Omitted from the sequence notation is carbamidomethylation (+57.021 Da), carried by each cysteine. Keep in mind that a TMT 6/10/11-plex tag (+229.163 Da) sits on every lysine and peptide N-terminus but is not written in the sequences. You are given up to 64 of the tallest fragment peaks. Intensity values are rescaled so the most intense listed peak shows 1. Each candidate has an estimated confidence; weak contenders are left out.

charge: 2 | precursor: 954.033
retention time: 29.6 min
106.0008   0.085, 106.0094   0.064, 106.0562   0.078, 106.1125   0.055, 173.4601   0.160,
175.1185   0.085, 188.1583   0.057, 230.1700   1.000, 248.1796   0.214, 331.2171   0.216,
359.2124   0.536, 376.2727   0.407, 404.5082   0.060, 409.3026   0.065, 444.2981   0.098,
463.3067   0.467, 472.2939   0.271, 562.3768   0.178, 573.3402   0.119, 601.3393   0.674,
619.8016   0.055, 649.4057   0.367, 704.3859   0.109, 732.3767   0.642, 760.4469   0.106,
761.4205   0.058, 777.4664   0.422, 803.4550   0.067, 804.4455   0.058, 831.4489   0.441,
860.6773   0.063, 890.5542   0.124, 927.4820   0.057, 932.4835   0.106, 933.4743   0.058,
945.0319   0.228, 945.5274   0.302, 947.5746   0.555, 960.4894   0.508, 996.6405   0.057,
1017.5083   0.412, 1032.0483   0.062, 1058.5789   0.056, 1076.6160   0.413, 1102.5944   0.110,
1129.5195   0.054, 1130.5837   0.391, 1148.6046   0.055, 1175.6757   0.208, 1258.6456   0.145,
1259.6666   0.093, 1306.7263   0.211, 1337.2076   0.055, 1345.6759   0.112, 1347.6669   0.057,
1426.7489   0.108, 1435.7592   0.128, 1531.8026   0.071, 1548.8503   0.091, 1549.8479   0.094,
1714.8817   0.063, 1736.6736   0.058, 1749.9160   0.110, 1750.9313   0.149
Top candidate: ELEMVEGIQSVSK (firm, 99%)
Chemical formula: C77[13C]8H145N17[15N]2O27S
Calculated mass: 1906.0487 Da
Share of listed intensity explained: 82%
Backbone bonds with an ion: 12 of 12
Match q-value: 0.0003
Peak identities: [(230.1700, "tag ion"), (601.3393, "b(3)"), (732.3767, "b(4)"), (947.5746, "y(7)"), (359.2124, "b(1)"), (960.4894, "b(6)"), (463.3067, "y(2)"), (831.4489, "b(5)"), (777.4664, "y(5)"), (1076.6160, "y(8)"), (1017.5083, "b(7)"), (376.2727, "y(1)"), (1130.5837, "b(8)"), (649.4057, "y(4)"), (945.5274, "precursor-NH3++"), (472.2939, "b(2)"), (945.0319, "precursor-H2O++"), (331.2171, "a(1)"), (1306.7263, "y(10)"), (1175.6757, "y(9)"), (562.3768, "y(3)"), (1258.6456, "b(9)"), (1435.7592, "y(11)"), (890.5542, "y(6)"), (573.3402, "a(3)"), (1345.6759, "b(10)"), (1102.5944, "a(8)"), (704.3859, "a(4)"), (1426.7489, "b(11)-H2O"), (760.4469, "y(5)-NH3"), (444.2981, "a(2)"), (1549.8479, "y(12) isotope"), (1548.8503, "y(12)"), (1531.8026, "b(12)"), (803.4550, "a(5)")]

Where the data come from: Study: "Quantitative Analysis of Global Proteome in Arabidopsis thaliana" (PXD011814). The sample analysed here came from Arabidopsis thaliana. Quantitative proteomics of Arabidopsis thaliana seedlings comparing the gr1 mutant with wild type. Samples were TMT 6-plex labelled, pooled and fractionated by high pH reverse-phase HPLC, so each run is one fraction of the mixed sample. Sample conditions: material: seedling. Peptides were produced with trypsin as the protease. The fragmentation method was HCD, and the measurements were made on Q Exactive.